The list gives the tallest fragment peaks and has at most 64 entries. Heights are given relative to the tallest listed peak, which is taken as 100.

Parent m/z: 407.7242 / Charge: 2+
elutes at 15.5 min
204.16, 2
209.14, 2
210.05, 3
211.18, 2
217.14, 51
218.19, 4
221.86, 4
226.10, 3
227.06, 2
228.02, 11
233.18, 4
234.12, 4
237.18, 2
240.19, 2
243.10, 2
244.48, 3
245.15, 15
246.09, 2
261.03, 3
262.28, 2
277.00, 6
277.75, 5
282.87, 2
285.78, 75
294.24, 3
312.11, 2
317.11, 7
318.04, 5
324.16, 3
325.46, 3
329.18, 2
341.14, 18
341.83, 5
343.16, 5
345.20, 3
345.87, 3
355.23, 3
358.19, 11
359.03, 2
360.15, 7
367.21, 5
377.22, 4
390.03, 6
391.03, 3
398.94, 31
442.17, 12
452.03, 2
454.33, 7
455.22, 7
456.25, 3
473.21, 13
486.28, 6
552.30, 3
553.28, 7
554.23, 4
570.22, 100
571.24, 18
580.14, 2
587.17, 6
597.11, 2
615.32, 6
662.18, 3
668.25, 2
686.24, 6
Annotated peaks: 204.16 (y2 +GK), 360.15 (y3 +R), 473.21 (y4 +L), 570.22 (y5 +P), 285.78 (y5^2), 245.15 (b2 +DE), 668.25 (b6), 341.14 (y6-H2O^2), 217.14 (a2), 398.94 (parent-H2O^2), 571.24 (y5 13C)
Call: DEPLRGK
Match confidence: almost certain
Competing matches: none
Elemental formula: C34H59N11O12
Precursor error: -0.8 ppm
Intensity explained: 60%
Bond coverage: 5 of 6
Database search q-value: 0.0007
Source protein: Swarming motility protein SwrC (swrC, O31501)
Position in protein: 450-456
Protein's organism: Bacillus subtilis
Measured neutral mass: 813.434 Da
Order taken from the database: D1-E2

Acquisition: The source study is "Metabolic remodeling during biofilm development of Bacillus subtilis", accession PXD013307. Species sampled: Bacillus subtilis subsp. subtilis NCIB 3610 = ATCC 6051 = DSM 10. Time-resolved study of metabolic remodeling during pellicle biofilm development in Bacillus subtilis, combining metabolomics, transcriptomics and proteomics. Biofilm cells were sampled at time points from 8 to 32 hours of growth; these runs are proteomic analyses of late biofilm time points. Conditions of this sample: strain: NCIB 3610; material: pellicle biofilm cells; time: 32 h. Digested with trypsin. The spectra were recorded with HCD fragmentation. Expect fragment mass errors of up to 0.5 m/z.